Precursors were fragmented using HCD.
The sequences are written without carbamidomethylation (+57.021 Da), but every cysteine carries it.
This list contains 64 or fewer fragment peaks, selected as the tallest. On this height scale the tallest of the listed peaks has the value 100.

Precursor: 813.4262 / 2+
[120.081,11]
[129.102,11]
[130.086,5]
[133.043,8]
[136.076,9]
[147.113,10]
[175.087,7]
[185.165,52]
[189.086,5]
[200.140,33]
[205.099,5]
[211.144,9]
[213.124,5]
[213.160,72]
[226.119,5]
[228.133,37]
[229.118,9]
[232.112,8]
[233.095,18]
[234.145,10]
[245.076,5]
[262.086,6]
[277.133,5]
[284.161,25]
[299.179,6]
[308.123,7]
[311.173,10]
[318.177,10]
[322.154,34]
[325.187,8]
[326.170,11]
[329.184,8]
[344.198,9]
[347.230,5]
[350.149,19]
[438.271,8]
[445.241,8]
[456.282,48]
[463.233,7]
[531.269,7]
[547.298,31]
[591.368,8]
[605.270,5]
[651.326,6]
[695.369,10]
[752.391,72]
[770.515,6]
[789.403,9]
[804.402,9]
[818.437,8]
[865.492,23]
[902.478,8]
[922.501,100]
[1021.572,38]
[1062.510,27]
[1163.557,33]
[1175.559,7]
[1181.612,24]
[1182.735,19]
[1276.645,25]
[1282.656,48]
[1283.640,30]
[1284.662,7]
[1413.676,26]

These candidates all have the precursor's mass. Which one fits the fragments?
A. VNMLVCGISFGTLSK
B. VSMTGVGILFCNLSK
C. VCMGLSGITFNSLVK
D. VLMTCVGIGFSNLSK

The peptide is VLMTCVGIGFSNLSK (D). The counts of b and y ions that match are 3 for A, 3 for B, 1 for C and 15 for D.

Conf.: very high
Fragment assignments: {"immonium F": 120.081, "y1-H2O": 129.102, "y1-NH3": 130.086, "immonium C(cam)": 133.043, "y1": 147.113, "a2": 185.165, "internal-NL-CO": 200.140, "internal-GF": 205.099, "b2": 213.160, "internal-NL": 228.133, "internal-MT": 233.095, "y2": 234.145, "internal-TC": 262.086, "b3": 344.198, "y3": 347.230, "b4": 445.241, "y5-NH3": 531.269, "b5": 605.270, "y6": 695.369, "y7": 752.391, "y8": 865.492, "y9": 922.501, "y10": 1021.572, "y11": 1181.612, "y12": 1282.656, "y13": 1413.676}